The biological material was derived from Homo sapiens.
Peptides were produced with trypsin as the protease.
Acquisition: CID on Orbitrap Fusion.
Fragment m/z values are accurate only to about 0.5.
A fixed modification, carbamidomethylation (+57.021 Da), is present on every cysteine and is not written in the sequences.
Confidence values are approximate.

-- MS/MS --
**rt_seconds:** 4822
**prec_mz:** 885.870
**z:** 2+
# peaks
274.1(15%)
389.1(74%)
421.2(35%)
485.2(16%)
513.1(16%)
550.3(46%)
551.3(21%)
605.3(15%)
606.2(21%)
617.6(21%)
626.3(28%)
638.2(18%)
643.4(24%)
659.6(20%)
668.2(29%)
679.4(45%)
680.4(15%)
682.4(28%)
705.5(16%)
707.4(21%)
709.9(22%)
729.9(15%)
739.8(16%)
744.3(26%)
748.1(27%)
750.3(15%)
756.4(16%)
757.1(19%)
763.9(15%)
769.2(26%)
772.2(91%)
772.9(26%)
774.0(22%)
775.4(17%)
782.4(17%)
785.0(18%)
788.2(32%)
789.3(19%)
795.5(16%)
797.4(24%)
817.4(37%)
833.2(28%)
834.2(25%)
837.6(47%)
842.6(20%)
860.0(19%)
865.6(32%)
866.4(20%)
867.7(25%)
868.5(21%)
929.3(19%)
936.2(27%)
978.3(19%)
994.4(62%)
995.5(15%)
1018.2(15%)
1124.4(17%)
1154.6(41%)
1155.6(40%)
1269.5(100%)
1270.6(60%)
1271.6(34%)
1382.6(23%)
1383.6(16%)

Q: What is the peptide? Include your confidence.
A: VECLDCEDAEEFVR (secure, 99%)

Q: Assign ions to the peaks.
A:
- 274.1: y2+
- 389.1: b3+
- 421.2: y3+
- 550.3: y4+
- 551.3: y4+ iso1
- 679.4: y5+
- 680.4: y5+ iso1
- 750.3: y6+
- 772.2: y12++
- 865.6: y7+
- 866.4: y7+ iso1
- 994.4: y8+
- 995.5: y8+ iso1
- 1154.6: y9+
- 1269.5: y10+
- 1270.6: y10+ iso1
- 1382.6: y11+
- 1383.6: y11+ iso1

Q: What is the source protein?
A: Nuclear pore complex protein Nup205 (NUP205, Q92621), residues 952 to 965.

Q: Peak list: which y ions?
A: y2, y3, y4, y5, y6, y7, y8, y9, y10, y11 and y12.

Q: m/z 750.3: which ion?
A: Peak m/z 750.3 -> y6+: the last 6 residues (AEEFVR), charge 1+.

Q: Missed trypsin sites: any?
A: Zero.